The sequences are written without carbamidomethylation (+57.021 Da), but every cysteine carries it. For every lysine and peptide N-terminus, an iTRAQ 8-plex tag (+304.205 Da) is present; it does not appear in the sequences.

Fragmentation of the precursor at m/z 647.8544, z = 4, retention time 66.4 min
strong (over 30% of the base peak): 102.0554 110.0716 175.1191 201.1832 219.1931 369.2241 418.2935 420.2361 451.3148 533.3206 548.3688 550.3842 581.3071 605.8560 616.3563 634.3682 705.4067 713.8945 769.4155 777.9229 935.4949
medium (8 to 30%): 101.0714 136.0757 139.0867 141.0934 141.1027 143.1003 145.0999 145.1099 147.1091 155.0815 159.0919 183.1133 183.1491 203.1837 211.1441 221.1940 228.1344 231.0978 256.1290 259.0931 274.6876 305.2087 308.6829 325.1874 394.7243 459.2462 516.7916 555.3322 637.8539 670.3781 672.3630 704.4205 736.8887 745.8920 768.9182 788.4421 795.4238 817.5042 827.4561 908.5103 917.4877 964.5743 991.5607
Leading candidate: DLTATEVQSETALLTWRPPR
Certainty: very high, 99%
Calculated mass: 2587.3913 Da | Bond coverage: 12 of 19 | Protein: Tenascin (TNC, P24821) | Species: Homo sapiens | Order not shown by the fragments: T5-E6, A12-R17
What each peak is: 420.2361 -> b1; 713.8945 -> y12 2+; 533.3206 -> b2; 616.3563 -> b3-H2O; 369.2241 -> y3; 705.4067 -> b4; 605.8560 -> y10 2+; 102.0554 -> E immonium; 777.9229 -> y13 2+; 935.4949 -> b6; 769.4155 -> y13-NH3 2+; 634.3682 -> b3; 175.1191 -> y1; 788.4421 -> b5-H2O; 670.3781 -> y11 2+; 827.4561 -> y14 2+; 795.4238 -> y6-NH3; 768.9182 -> y13-H2O 2+; 101.0714 -> Q immonium; 908.5103 -> y7-NH3; 159.0919 -> W immonium; 917.4877 -> b6-H2O; 555.3322 -> y9 2+

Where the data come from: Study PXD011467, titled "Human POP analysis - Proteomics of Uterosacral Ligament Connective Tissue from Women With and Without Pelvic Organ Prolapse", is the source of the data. The biological source of the sample is Homo sapiens. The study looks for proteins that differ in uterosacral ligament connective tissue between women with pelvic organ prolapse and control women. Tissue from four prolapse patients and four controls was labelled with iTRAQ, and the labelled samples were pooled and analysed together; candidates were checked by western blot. Recorded for this sample: material: uterosacral ligament connective tissue. The digestion used trypsin. The peptides were measured on Q Exactive.